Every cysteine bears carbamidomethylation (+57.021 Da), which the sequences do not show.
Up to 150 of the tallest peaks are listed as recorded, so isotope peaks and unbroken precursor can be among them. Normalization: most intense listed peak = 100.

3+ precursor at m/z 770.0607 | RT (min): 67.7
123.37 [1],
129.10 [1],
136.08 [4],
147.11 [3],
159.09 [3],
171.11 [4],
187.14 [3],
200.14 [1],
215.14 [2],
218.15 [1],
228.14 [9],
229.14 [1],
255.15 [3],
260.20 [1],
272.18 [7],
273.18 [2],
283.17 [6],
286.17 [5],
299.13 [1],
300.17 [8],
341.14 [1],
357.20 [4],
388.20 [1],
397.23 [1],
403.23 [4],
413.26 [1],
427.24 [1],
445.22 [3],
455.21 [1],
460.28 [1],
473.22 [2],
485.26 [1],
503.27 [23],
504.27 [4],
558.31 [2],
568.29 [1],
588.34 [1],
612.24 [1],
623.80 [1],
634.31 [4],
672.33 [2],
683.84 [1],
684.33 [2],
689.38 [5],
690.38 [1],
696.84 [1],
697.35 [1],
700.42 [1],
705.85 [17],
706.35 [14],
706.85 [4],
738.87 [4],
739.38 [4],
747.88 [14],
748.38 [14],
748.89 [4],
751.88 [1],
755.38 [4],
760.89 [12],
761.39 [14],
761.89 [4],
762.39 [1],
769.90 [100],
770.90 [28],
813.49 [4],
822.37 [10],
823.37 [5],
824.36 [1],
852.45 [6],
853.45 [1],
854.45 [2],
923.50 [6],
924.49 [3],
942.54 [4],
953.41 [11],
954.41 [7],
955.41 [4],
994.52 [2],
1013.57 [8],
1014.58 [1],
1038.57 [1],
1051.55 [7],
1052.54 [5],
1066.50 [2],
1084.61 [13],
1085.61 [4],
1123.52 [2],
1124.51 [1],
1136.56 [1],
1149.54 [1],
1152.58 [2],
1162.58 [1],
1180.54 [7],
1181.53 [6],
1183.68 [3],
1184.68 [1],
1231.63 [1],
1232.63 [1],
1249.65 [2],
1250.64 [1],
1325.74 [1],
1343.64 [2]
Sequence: WLIFNSPSNPTGAAYTQAELK (confident)
Modifications: none | Chemical formula: C106H158N26O32 | Monoisotopic mass: 2307.1535 Da | Precursor error: +2.9 ppm | Explained intensity: 15% | Bond coverage: 13 of 20 | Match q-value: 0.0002 | From protein: Aminotransferase (aspC, Q57C18) | Protein's organism: Brucella abortus | Residues the ladder does not order: W1-L2, F4-S6, P7-N9, A18-E19
Ion assignments: y1 = 147.11 | y2 = 260.20 | y4 = 460.28 | y5 = 588.34 | y6 = 689.38 | y7 = 852.45 | y9 = 994.52 | y10 = 1051.55 | y11 = 1152.58 | y12 = 1249.65 | b2 = 300.17 | b3 = 413.26 | b6 = 761.39 | y1-H2O = 129.10 | y11-NH3++ = 568.29 | y12-H2O = 1231.63 | a2 = 272.18 | internal NSP = 299.13 | imm. Y = 136.08 | imm. W = 159.09 | a2 iso1 = 273.18 | y6 iso1 = 690.38 | y7 iso1 = 853.45 | y12-H2O iso1 = 1232.63 | y12 iso1 = 1250.64

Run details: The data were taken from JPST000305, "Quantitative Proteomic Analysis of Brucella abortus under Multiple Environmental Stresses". Origin (species): Brucella abortus. Sample conditions: strain: 104-M; material: cells. enzyme=trypsin. Analysis was carried out on Q Exactive.